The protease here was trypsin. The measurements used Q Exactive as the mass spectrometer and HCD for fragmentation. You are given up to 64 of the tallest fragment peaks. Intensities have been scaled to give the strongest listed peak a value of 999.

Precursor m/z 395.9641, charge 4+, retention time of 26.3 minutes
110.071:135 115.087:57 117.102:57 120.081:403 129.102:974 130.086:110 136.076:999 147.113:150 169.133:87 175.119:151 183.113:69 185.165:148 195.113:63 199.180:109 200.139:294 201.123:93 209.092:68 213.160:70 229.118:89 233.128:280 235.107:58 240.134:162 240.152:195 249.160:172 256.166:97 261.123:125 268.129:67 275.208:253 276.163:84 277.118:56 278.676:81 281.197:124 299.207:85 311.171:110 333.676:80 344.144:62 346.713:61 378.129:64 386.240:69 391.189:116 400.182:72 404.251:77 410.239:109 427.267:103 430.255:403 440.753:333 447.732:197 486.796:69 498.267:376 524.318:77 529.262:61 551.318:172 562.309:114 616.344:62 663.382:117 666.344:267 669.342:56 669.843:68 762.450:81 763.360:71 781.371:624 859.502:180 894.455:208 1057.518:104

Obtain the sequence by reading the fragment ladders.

Neutral mass 1579.827 Da (precursor m/z 395.9641, 4+).

y series, C-terminal end first, starting from the mass of water plus a proton (19.018):
y1 147.113: +128.095 = K
y2 275.208: +128.095 = K
y3 404.251: +129.043 = perhaps E
y4 551.318: +147.067 = F
y5 666.344: +115.026 = D
y6 781.371: +115.027 = D
y7 894.455: +113.084 = L/I
y8 1057.518: +163.063 = Y
From: last y ion; to: whole peptide (MH+); difference: 523.32 = residues not identified by this step

The b series goes from the N-terminus, and its starting value is a proton (1.007):
b2 200.139: +199.132 = a mass that would fit A + K
b3 299.207: +99.068 = V
b4 427.267: +128.060 = Q
b5 524.318: +97.051 = P

Combined: {199.132}VQPYLDDF{129.043}KK. These steps give only the mass of each gap. Leu and Ile weigh the same, so both are written L.

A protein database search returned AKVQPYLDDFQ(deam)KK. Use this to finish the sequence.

The gap of 199.132 is AK, calculated 199.132.
The gap of 129.043 is Q(deam), calculated 129.043.
Total: 1579.825 Da calculated, 1579.827 Da from the precursor.

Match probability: 0.99
Peak identities: 136.076 [imm. Y], 129.102 [y1-H2O], 781.371 [y6], 120.081 [imm. F], 200.139 [b2], 233.128 [internal PY-CO], 666.344 [y5], 275.208 [y2], 894.455 [y7], 447.732 [y7++], 551.318 [y4], 147.113 [y1], 261.123 [internal PY], 281.197 [b3-H2O], 391.189 [y6++], 130.086 [y1-NH3], 410.239 [b4-NH3], 1057.518 [y8], 427.267 [b4], 201.123 [internal LD-CO], 229.118 [internal LD], 299.207 [b3], 276.163 [y4++], 333.676 [y5++], 404.251 [y3], 524.318 [b5], 763.360 [y6-H2O], 183.113 [b2-NH3], 386.240 [y3-H2O], 378.129 [internal DDF], 344.144 [internal LDD], 529.262 [y8++], 277.118 [internal FQ(deam)]